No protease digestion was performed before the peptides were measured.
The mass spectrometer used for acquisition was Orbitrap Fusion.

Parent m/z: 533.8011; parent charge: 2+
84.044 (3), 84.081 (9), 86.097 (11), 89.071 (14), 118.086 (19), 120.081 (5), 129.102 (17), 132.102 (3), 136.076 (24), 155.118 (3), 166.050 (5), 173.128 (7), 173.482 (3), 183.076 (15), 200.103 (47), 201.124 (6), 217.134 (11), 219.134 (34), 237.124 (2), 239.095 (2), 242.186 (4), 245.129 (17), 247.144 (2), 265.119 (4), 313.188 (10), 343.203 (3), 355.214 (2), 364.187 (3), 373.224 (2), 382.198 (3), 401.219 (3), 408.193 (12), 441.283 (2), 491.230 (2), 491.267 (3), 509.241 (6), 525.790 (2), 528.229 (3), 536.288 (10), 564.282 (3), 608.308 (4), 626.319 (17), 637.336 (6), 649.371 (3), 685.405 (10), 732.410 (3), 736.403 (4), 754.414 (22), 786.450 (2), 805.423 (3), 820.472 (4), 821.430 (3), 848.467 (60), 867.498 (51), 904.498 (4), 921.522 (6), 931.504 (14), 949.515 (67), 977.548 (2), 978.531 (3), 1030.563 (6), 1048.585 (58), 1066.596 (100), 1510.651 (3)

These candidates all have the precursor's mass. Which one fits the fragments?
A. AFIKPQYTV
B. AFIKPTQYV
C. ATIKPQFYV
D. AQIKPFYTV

The answer is AQIKPFYTV, option D. The matched b and y ions number 7 for A, 3 for B, 3 for C and 13 for D.

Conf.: 0.99
Peak labels: 84.044 = Imm-Q-17, 84.081 = Imm-K-17, 86.097 = Imm-L/I, 118.086 = y1, 120.081 = Imm-F, 136.076 = Imm-Y, 183.076 = b2-17, 200.103 = b2, 201.124 = y2-18, 217.134 = internal PF-28, 219.134 = y2, 237.124 = internal YT-28, 242.186 = internal IK, 245.129 = internal PF, 265.119 = internal YT, 313.188 = b3, 343.203 = b6^2, 364.187 = y3-18, 373.224 = internal KPF, 382.198 = y3, 408.193 = internal PFY, 441.283 = b4, 509.241 = internal PFYT, 536.288 = internal KPFY, 608.308 = y5-18, 626.319 = y5, 685.405 = b6, 736.403 = y6-18, 754.414 = y6, 820.472 = a7, 848.467 = b7, 867.498 = y7, 921.522 = a8, 931.504 = b8-18, 949.515 = b8, 977.548 = y8-18, 978.531 = y8-17, 1066.596 = prec